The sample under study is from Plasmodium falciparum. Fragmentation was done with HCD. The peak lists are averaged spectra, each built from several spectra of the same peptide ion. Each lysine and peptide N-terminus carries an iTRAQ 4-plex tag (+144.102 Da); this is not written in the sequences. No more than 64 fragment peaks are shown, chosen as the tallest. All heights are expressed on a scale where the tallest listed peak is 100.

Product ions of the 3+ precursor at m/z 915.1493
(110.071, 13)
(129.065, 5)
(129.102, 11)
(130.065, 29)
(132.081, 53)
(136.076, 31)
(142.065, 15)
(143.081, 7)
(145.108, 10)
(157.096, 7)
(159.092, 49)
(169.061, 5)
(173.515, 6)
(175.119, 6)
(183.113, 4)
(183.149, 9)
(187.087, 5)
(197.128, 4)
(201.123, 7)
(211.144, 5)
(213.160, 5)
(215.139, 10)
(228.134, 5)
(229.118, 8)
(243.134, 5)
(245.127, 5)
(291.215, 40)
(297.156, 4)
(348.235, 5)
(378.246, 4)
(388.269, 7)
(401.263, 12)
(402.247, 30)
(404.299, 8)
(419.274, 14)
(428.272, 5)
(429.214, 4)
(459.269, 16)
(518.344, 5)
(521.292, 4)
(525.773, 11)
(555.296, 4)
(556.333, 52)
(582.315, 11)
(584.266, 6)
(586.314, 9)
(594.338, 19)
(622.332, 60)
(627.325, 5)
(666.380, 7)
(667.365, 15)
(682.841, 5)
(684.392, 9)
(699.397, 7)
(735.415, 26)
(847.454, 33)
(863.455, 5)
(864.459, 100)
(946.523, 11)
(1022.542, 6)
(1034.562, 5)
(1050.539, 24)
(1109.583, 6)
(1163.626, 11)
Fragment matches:
  291.215 y1 +K
  419.274 y2 +Q
  556.333 y3 +H
  684.392 y4 +Q
  847.454 y5 +Y
  946.523 y6 +V
  1109.583 y7 +Y
  555.296 y7(2+)
  627.325 y9(2+) +GS
  459.269 b3 +VTN
  622.332 b4 +Y
  735.415 b5 +L
  864.459 b6 +E
  1050.539 b7 +W
  1163.626 b8 +L
  401.263 y2-H2O
  402.247 y2-NH3
  666.380 y4-H2O
  667.365 y4-NH3
  682.841 y10-H2O(2+)
  594.338 a4
  1022.542 a7
  201.123 VE-CO internal
  213.160 LV internal
  215.139 LE-CO internal
  229.118 VE internal
  243.134 LE internal
  429.214 LEW internal
  110.071 imm. H
  136.076 imm. Y
  159.092 imm. W
  145.108 whole tag
Hits: {"VTNYLEWLVVEGSYVYQHQK": "near certain"}
Modified residues: only the fixed ones
Formula: C123[13C]6H191N29[15N]2O35
Monoisotopic mass: 2742.4261 Da
Intensity explained: 70%
Cleavages seen: 14 of 19